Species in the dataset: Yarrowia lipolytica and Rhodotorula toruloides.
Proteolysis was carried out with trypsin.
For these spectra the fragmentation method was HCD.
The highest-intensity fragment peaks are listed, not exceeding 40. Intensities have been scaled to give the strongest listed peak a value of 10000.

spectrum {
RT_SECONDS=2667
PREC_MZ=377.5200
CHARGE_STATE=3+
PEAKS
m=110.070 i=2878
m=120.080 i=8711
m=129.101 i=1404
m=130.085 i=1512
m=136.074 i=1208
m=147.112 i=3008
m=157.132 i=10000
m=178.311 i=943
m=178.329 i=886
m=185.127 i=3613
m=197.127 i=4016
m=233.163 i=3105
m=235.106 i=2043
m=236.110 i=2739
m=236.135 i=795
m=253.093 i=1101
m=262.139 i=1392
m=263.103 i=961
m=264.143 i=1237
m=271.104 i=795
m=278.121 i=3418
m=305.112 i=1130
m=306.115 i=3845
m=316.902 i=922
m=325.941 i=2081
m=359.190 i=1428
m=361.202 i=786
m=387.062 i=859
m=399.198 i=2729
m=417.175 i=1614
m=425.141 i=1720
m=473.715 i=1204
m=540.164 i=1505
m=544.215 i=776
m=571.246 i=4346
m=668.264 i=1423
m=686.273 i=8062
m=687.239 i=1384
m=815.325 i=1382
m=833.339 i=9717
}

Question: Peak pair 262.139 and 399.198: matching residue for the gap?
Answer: It works out to 137.059, which fits histidine (H) (residue mass 137.059).

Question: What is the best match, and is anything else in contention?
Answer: LALFDGDHDK, probability 0.99

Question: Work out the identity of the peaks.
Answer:
110.070 imm(H)
120.080 imm(F)
129.101 y1-H2O+
130.085 y1-NH3+
147.112 y1+
157.132 a2+
185.127 b2+
235.106 int(FD-CO)
253.093 int(DH)
262.139 y2+
263.103 int(FD)
399.198 y3+
417.175 y7++
425.141 int(DGDH)
473.715 y8++
571.246 y5+
668.264 y6-H2O+
686.273 y6+
815.325 y7-H2O+
833.339 y7+

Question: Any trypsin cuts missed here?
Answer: Zero.

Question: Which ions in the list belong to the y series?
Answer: y1, y2, y3, y5, y6, y7 and y8.